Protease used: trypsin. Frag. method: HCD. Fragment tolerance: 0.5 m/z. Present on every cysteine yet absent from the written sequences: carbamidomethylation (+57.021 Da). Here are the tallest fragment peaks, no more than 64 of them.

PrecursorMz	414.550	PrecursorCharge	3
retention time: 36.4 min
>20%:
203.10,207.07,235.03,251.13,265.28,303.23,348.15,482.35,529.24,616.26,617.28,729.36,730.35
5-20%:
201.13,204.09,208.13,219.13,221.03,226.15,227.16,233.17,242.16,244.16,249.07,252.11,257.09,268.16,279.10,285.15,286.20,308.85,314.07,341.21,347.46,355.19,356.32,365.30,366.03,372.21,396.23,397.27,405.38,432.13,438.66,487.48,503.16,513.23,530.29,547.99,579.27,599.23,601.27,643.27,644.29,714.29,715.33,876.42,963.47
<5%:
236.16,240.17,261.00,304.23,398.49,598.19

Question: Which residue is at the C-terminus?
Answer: Residue: arginine (R).

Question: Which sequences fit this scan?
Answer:
1. FMSFISPEKR, 0.99

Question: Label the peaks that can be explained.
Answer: a(2) = 251.13, b(2)-H2O = 261.00, y(4) 2+ = 265.28, b(2) = 279.10, y(2)-H2O = 285.15, y(2) = 303.23, y(5) 2+ = 308.85, b(6)-H2O 2+ or b(3)-H2O = 348.15, y(6) 2+ = 365.30, b(3) = 366.03, y(3) = 432.13, y(7) 2+ = 438.66, y(8) 2+ = 482.35, b(4) = 513.23, y(4) = 529.24, y(4) isotope = 530.29, y(9) 2+ = 547.99, y(5)-NH3 = 599.23, y(5) = 616.26, y(5) isotope = 617.28, y(6) = 729.36, y(6) isotope = 730.35, y(7) = 876.42, y(8) = 963.47